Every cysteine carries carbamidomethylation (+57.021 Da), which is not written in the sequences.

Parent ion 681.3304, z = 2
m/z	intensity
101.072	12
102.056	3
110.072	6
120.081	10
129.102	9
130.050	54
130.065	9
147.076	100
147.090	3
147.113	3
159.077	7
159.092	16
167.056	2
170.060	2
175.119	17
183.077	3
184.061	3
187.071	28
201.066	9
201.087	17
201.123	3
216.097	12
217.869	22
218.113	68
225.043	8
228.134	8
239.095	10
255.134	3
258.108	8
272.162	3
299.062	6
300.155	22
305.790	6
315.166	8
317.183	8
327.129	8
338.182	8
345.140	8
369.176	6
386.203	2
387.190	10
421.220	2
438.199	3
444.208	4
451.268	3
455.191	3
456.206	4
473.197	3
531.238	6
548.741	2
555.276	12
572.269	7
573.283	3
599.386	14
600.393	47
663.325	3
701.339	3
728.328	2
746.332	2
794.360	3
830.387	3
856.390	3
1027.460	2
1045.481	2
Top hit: DALSSVQESQVAQ [0.99]
Modified residues: none
Chemical formula: C55H92N16O24
Calculated mass: 1360.6470 Da
Source protein: Apolipoprotein C-III (APOC3, P02656)
Precursor neutral mass: 1360.646 Da
Peptide ends: one end was not made by the enzyme
Order not fixed by the main ion series: D1-A2, S5-V6, S9-Q10
Fragment assignments: 101.072 (Imm-Q); 102.056 (Imm-E); 130.050 (y1-NH3); 147.076 (y1); 159.077 (a2); 187.071 (b2); 201.087 (y2-NH3); 201.123 (int LS); 216.097 (int SQ); 218.113 (y2); 228.134 (int VQ); 258.108 (int QE); 272.162 (a3); 300.155 (b3); 315.166 (int SVQ); 317.183 (y3); 327.129 (int QES-H2O); 345.140 (int QES); 369.176 (b4-H2O); 386.203 (int SQVA); 387.190 (b4); 444.208 (int SVQE); 456.206 (b5-H2O); 473.197 (int QESQ); 555.276 (b6-H2O); 573.283 (b6); 701.339 (b7); 830.387 (b8); 1027.460 (b10-H2O); 1045.481 (b10)

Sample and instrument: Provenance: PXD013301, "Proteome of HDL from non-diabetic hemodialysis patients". Sampled organism(s): Homo sapiens. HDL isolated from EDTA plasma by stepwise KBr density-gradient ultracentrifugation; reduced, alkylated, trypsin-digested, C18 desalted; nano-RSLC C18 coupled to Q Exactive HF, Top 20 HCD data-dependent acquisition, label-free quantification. Sample details: material: HDL from plasma; clinical group: hemodialysis, non-diabetic. Enzyme: trypsin.